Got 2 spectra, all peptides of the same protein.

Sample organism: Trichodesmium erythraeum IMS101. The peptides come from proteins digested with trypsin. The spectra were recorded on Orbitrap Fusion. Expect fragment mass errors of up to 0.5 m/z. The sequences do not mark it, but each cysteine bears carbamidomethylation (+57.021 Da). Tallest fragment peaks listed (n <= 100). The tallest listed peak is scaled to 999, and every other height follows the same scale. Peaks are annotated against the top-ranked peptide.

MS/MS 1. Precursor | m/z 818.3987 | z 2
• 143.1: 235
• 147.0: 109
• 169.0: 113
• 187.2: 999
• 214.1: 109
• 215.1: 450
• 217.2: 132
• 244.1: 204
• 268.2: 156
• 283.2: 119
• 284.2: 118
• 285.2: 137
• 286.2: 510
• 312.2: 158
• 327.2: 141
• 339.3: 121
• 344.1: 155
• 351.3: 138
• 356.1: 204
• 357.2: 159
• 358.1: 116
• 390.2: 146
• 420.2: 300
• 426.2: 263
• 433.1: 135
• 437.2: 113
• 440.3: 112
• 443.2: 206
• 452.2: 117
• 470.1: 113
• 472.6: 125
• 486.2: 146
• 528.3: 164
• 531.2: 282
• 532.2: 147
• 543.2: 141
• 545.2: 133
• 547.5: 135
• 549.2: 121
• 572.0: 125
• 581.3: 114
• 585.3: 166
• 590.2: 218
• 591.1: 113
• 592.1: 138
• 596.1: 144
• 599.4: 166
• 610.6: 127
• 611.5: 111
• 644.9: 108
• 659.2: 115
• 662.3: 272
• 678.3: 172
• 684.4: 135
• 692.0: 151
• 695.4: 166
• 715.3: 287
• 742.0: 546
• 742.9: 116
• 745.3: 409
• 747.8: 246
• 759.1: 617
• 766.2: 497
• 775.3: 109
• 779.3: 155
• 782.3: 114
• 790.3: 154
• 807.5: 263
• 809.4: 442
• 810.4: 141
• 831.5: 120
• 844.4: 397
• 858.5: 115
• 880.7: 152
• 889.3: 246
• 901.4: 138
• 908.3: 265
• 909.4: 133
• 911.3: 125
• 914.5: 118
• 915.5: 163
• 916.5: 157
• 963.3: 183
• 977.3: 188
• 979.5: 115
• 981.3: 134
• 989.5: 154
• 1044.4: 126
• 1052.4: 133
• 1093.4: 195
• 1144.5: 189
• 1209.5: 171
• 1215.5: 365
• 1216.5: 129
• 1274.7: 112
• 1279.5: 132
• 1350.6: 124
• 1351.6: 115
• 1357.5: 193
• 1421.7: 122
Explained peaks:
147.0 → y1
187.2 → a2
215.1 → b2
268.2 → b3-H2O
286.2 → b3
357.2 → b4
420.2 → y4
531.2 → y5-H2O
543.2 → b6
549.2 → y5
662.3 → y6
908.3 → y8
909.4 → y8+i
979.5 → y9
1093.4 → y10
1279.5 → y12
1350.6 → y13
1351.6 → y13+i
1421.7 → y14
Candidates:
1. TLAAADNAVM(ox)LEDSAK	0.99

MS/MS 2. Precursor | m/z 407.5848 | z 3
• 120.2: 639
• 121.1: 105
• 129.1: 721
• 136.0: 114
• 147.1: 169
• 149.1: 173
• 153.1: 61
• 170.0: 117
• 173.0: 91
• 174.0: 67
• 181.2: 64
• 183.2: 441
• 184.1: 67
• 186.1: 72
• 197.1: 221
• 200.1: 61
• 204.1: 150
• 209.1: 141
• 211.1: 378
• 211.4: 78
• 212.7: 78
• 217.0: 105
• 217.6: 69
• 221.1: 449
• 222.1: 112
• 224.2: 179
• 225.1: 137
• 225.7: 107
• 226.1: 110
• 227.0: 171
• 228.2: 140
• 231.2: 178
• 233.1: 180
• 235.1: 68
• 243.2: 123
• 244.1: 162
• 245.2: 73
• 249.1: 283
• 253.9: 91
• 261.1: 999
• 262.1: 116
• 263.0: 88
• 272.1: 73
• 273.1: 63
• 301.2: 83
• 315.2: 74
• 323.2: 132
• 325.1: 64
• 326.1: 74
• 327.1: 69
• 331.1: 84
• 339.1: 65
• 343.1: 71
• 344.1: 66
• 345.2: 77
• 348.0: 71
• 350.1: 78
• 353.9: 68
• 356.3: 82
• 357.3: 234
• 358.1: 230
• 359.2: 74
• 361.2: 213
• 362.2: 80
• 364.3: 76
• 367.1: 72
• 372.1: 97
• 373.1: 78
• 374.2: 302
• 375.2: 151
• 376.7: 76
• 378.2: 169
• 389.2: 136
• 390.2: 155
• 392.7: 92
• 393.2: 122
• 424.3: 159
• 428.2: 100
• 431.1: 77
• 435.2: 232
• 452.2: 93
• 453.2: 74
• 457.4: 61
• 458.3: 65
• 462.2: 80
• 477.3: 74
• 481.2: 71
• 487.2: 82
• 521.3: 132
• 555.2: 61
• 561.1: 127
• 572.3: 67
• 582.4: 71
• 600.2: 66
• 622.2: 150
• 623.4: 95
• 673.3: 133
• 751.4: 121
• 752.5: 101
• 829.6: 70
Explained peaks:
120.2 → imm(F)
129.1 → y1-H2O
147.1 → y1
224.2 → b2-H2O
243.2 → y2-H2O
244.1 → y2-NH3
261.1 → y2
339.1 → b3
374.2 → y3
424.3 → b7^2 or a4
435.2 → b4-NH3
452.2 → b4
521.3 → y4
622.2 → y5
Candidates:
1. KLPIFTFINK	0.99

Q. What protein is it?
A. Peptide chain release factor 3 (prfC, Q110K2).

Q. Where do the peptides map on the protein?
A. TLAAADNAVMLEDSAK (105-120), KLPIFTFINK (137-146).

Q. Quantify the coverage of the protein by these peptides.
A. The protein has 542 residues and they cover 26 of them (5%).